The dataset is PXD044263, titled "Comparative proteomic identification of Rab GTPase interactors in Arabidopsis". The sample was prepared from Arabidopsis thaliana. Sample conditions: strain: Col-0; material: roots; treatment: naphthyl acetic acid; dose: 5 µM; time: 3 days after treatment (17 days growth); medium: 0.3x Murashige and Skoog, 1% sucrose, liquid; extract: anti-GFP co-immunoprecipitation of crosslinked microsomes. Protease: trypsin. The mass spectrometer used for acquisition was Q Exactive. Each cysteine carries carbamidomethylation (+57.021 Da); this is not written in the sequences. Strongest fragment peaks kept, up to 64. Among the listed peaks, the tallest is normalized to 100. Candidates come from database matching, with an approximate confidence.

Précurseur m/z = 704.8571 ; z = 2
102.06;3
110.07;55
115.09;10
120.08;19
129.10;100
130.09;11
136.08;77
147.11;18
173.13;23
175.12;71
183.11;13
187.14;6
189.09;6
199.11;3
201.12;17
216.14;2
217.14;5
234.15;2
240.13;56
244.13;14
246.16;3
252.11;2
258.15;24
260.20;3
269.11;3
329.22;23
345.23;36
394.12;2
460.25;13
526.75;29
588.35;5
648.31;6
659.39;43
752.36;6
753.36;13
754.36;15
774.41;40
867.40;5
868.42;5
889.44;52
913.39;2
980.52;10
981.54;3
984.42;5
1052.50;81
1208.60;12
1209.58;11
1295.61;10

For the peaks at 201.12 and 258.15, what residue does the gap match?
Here the gap is 57.03, a match for glycine (G) with its residue mass of 57.02.

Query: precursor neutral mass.
Neutral mass = 2 × (m/z − 1.00728) = 1407.700 Da.

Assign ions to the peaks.
136.08 is immonium Y; 173.13 is a2; 175.12 is y1; 183.11 is b2-H2O; 201.12 is b2; 216.14 is int KD-CO; 240.13 is b3-H2O; 244.13 is int KD; 246.16 is y2; 258.15 is b3; 345.23 is y3; 394.12 is int YDD; 460.25 is y4; 526.75 is y9++; 588.35 is y5; 648.31 is y12++; 659.39 is y6; 774.41 is y7; 889.44 is y8; 1052.50 is y9; 1208.60 is y11; 1295.61 is y12

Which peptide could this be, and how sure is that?
ISGVYDDAKDVAR
Estimated confidence: very strong, 99%
Alternatives: n/a